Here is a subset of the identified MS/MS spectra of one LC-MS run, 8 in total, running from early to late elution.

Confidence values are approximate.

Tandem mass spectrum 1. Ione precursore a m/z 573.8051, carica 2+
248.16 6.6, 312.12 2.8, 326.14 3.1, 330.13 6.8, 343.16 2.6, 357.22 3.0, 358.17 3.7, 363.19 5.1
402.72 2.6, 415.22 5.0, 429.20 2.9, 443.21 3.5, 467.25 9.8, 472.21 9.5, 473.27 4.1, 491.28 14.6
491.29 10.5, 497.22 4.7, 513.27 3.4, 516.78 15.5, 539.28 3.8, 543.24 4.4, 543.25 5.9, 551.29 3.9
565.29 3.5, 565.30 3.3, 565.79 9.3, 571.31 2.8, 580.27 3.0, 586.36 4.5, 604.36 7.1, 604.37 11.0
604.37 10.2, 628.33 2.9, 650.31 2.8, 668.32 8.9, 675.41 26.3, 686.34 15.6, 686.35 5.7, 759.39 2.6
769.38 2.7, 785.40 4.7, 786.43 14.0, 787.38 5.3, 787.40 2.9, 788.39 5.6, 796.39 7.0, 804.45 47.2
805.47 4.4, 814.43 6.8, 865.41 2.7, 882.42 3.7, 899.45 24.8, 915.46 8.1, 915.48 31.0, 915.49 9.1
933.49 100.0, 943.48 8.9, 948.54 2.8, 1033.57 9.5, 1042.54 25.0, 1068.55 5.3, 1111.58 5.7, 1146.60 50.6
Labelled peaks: y2 248.16 | int. EEA-H2O 312.12 | b3-NH3 326.14 | int. EEA 330.13 | b3 343.16 | int. IKD 357.22 | y3 363.19 | y7(2+) 402.72 | int. VEEA 429.20 | int. EEAI 443.21 | y8(2+) 467.25 | b4 472.21 | y4-H2O 473.27 | y4 491.28 | y9(2+) 516.78 | b5 543.24 | prec-NH3(2+) 565.29 | y5-H2O 586.36 | y5 604.37 | y6 675.41 | y7-H2O 786.43 | y7 804.45 | b8-NH3 882.42 | b8 899.45 | y8-H2O 915.48 | y8 933.49 | prec 1146.60
Suggested sequence: NVEEAIKDTK (99%)
Bonds covered: 8 of 9
Stretches of unproven order: T9-K10

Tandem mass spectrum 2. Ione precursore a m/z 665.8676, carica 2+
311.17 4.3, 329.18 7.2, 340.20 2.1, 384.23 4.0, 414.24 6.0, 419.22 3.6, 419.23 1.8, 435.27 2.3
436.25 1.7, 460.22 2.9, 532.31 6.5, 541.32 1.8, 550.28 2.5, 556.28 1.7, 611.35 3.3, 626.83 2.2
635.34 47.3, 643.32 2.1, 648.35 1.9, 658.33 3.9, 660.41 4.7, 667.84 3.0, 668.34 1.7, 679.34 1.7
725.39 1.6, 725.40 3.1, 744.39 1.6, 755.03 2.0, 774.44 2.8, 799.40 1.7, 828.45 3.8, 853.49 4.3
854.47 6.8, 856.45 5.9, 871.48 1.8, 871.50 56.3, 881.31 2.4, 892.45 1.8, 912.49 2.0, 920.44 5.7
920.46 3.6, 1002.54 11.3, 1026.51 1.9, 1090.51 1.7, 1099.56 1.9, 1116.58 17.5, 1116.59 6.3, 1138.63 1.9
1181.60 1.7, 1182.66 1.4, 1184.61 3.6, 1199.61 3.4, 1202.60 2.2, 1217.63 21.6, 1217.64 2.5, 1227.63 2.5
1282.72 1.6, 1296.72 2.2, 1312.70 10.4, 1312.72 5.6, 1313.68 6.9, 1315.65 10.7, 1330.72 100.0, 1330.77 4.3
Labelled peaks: b3-H2O 311.17 | b3 329.18 | y4 419.22 | y8(2+) 436.25 | b4 460.22 | y5 532.31 | y10-NH3(2+) 550.28 | int. PNKLGT 611.35 | y6 660.41 | y7 774.44 | b7 799.40 | y8-H2O 853.49 | y8-NH3 854.47 | y8 871.50 | b8 912.49 | y9 1002.54 | y10-NH3 1099.56 | y10 1116.58 | b11 1184.61 | y11-H2O 1199.61 | y11 1217.63 | prec 1330.72
Suggested sequence: ITNMPNKLGTNK (99%)
Bonds covered: 9 of 11
Stretches of unproven order: G9-N11

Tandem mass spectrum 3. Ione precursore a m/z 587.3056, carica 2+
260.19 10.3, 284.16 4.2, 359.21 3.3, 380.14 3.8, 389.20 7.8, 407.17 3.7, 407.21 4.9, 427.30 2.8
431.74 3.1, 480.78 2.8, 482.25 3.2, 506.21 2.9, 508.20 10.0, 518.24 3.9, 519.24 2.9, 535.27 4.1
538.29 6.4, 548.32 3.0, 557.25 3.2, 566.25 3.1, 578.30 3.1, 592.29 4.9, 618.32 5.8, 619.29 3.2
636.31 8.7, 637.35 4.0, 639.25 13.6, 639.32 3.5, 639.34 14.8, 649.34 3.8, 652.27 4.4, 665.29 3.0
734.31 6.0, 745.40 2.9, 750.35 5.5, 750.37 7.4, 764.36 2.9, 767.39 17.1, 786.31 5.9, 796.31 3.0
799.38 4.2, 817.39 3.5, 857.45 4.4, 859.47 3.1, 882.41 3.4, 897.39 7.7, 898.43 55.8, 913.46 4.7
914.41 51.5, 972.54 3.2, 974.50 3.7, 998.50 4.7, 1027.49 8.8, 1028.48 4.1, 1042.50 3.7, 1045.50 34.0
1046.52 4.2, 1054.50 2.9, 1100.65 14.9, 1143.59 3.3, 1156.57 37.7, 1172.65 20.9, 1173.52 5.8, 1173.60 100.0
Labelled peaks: y2 260.19 | b3-H2O 389.20 | b3 407.21 | int. QTYD 508.20 | b4-NH3 518.24 | b4 535.27 | y4 538.29 | prec-H2O(2+) 578.30 | b5-NH3 619.29 | b5 636.31 | y5 639.34 | y6-NH3 750.37 | y6 767.39 | b6 799.38 | b7-NH3 897.39 | y7 898.43 | b7 914.41 | b8 1027.49 | y8-NH3 1028.48 | y8 1045.50 | prec 1173.60
Suggested sequence: KFMQTYDIK (99%)
Bonds covered: 8 of 8
Stretches of unproven order: none

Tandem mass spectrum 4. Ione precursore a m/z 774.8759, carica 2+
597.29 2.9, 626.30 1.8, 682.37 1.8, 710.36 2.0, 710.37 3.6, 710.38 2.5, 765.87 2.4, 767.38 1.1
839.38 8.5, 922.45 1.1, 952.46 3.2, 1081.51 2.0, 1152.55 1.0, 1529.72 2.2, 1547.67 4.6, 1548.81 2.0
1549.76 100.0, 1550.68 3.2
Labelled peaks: b5 597.29 | a6 682.37 | y12-H2O(2+) 710.36 | b6 710.37 | prec-H2O(2+) 765.87 | y7 839.38 | b8 922.45 | y8 952.46 | y9 1081.51 | b10 1152.55
Suggested sequence: [-17.0265]-QVEKELPDTEYSK (90%)
Bonds covered: 5 of 12
Stretches of unproven order: Q1-K4, P7-D8, T9-E10, Y11-K13

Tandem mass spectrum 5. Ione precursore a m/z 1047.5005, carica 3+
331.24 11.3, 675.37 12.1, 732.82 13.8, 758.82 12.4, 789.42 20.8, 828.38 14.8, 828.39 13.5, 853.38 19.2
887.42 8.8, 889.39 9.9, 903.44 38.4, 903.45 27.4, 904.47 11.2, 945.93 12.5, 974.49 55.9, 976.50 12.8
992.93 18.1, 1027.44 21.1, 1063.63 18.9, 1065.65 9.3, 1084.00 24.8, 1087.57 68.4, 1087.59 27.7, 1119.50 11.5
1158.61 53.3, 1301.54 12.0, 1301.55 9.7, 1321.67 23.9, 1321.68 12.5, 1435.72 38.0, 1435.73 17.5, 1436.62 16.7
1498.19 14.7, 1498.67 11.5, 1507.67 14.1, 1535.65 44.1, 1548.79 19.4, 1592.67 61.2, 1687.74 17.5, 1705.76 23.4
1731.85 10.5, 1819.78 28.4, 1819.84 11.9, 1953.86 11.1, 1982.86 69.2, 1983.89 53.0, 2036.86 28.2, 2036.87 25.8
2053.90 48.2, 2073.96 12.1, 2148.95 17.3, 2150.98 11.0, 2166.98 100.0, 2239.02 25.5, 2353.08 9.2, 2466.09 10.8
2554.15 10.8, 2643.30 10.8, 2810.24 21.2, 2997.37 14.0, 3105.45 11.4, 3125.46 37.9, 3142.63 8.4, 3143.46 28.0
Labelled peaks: y3 331.24 | y6 675.37 | b12(2+) 732.82 | y7 789.42 | b8 828.39 | b15(2+) 853.38 | y8 903.45 | y9 974.49 | b18(2+) 1027.44 | b19(2+) 1084.00 | y10 1087.57 | b20(2+) 1119.50 | y11 1158.61 | b11 1301.54 | y12 1321.67 | y13 1435.72 | b13 1535.65 | y14 1548.79 | b14 1592.67 | b15-H2O 1687.74 | b15 1705.76 | b16 1819.78 | b17 1982.86 | b18-NH3 2036.87 | b18 2053.90 | b19-H2O 2148.95 | b19 2166.98 | b22 2466.09 | b25 2810.24
Suggested sequence: GNGQEDKVYM[+15.9949]YYAGLNYALANNSEQAIK (99%)
Bonds covered: 14 of 27
Stretches of unproven order: G1-V8, Y9-Y11, S23-Q25, A26-K28

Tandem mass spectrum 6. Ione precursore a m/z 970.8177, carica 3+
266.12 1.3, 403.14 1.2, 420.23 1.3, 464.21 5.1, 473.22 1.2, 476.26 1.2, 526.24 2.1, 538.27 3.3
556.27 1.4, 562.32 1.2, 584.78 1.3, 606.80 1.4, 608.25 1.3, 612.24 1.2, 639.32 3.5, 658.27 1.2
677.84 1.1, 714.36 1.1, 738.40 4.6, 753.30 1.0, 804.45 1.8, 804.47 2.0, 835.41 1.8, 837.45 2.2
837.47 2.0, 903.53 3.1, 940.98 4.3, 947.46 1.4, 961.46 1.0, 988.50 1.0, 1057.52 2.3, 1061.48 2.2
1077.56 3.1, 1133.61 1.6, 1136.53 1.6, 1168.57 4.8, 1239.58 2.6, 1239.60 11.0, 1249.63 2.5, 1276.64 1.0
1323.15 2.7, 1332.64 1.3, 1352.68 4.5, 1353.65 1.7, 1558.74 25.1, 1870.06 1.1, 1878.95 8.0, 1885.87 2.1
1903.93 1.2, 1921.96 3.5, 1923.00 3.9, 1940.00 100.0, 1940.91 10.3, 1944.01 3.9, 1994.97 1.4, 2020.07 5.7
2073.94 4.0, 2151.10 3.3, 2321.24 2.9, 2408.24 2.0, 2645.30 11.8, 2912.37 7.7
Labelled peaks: b2 266.12 | int. NC[+57.0215]GA 403.14 | b8(2+) 476.26 | b4 526.24 | b9(2+) 556.27 | b10(2+) 584.78 | b5 639.32 | b6 738.40 | b7 837.47 | y9 1061.48 | y21(2+) 1136.53 | b10 1168.57 | b11 1239.60 | b23(2+) 1249.63 | y24(2+) 1323.15 | y12 1332.64 | b12 1352.68 | y14 1558.74 | y19 2073.94 | y24 2645.30
Suggested sequence: HQPYIVVNC[+57.0215]GAIPEGTIDSELFGHEK (99%)
Bonds covered: 13 of 25
Stretches of unproven order: H1-Q2, P3-Y4, P13-E14, G15-I17, D18-G23, H24-K26
Likely co-fragmented peptide: NSYVVKIVSDSGETVNTK/2 at m/z 970.50, with b4 464.21 | y5 562.32 | b7 804.47 | y8 835.41 | b8 903.53

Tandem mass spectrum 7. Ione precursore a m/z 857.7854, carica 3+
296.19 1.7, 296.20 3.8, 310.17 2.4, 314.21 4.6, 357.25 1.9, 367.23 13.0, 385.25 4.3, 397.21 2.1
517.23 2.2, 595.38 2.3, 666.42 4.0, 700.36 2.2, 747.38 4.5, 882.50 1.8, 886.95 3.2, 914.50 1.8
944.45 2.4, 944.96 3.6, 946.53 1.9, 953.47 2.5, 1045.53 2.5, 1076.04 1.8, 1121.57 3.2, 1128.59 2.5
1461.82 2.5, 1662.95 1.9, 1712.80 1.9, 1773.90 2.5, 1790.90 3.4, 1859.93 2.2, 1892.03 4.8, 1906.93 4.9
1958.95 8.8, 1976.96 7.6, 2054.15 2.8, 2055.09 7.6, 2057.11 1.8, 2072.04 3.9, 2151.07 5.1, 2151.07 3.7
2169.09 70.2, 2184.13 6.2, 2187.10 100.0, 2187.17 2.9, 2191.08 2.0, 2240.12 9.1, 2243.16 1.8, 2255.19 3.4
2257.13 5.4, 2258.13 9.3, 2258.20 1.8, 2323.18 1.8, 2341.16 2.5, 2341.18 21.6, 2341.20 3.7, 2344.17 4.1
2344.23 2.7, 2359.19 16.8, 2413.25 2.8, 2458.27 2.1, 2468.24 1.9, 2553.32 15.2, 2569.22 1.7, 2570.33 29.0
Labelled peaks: b3-H2O 296.20 | y2 310.17 | b3 314.21 | a4 357.25 | b4-H2O 367.23 | b4 385.25 | b6 595.38 | b7 666.42 | y5 700.36 | y15-H2O(2+) 886.95 | y7 914.50 | y16-NH3(2+) 944.45 | y16-NH3(2+) 13C 944.96 | y15-NH3 1773.90 | y15 1790.90 | y17-NH3 1958.95 | y18-NH3 2072.04 | y19-NH3 2169.09 | y20-NH3 2240.12 | b21-H2O 2243.16 | y20 2257.13 | y20 13C 2258.13 | y21-NH3 2341.18
Suggested sequence: LVTAPLANGTFNTQDLTLFKDYK via the M+1 peak (90%)
Bonds covered: 8 of 22
Stretches of unproven order: L1-T3, P5-L6, G9-L16, T17-L18, F19-D21, Y22-K23

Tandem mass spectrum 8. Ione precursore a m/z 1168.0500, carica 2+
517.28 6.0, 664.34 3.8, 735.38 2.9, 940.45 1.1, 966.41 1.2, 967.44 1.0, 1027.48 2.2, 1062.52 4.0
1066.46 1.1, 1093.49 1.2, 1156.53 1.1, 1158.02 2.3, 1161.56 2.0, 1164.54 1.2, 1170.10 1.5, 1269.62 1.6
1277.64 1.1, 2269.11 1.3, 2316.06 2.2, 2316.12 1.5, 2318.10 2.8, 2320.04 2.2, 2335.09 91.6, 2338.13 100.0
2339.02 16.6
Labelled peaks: y5 517.28 | y8 940.45 | y9 1027.48 | b9 1066.46 | y10 1156.53 | b10-H2O 1161.56 | y11 1269.62 | prec 2335.09
Suggested sequence: YPDVEYAEVLESM[+15.9949]YLPASSR (90%)
Bonds covered: 5 of 19
Stretches of unproven order: Y1-V9, M13-L15, P16-R20

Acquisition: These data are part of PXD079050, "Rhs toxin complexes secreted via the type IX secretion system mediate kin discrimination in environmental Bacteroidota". The sample is from Chryseobacterium nematophagum. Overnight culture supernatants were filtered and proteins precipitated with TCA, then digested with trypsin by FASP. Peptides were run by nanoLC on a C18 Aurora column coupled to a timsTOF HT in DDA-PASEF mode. Experimental condition: material: culture supernatant (secreted proteins); genotype: wild type; time: overnight culture; extract: TCA precipitation. Proteins were proteolysed with trypsin. Instrument used: timsTOF HT.